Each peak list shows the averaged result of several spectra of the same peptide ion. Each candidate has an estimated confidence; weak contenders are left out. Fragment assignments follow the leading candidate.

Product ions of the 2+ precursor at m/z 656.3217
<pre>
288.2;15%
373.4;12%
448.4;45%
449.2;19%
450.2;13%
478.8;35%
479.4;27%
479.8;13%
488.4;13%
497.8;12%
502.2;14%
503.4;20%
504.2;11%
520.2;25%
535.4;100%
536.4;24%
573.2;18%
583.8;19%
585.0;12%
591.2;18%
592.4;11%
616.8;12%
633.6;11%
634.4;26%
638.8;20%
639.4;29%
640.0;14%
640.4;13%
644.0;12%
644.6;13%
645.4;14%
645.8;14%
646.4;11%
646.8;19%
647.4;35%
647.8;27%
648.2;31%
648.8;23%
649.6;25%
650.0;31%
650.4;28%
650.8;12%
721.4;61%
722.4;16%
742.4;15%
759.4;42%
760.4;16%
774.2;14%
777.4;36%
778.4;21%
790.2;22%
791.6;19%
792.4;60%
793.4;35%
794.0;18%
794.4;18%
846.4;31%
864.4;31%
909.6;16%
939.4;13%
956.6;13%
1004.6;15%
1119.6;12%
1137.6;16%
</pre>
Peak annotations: y2 (288.2), y3 (448.4), y4 (535.4), y5 (634.4), y6 (721.4), y7 (792.4), y8 (939.4), b5 (520.2), b8 (777.4), b9 (864.4), b11 (1137.6), b5-H2O (502.2), b6-H2O (573.2), b8-H2O (759.4), b9-H2O (846.4), b11-H2O (1119.6), p-H2O++ (647.4), y4 isotope (536.4), y6 isotope (722.4), b8-H2O isotope (760.4), b8 isotope (778.4), y7 isotope (793.4)
Suggested sequence: GLDSFASVSC[+57.0215]IR (confident)
Elemental formula: C55H90N16O19S
Theoretical neutral mass: 1310.6289 Da
Bonds covered: 8 of 11
Residues whose order the peaks leave open: G1-S4

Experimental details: Organism of origin: Danio rerio. Peptide fragmentation: CID. Expect fragment mass errors of up to 0.5 m/z.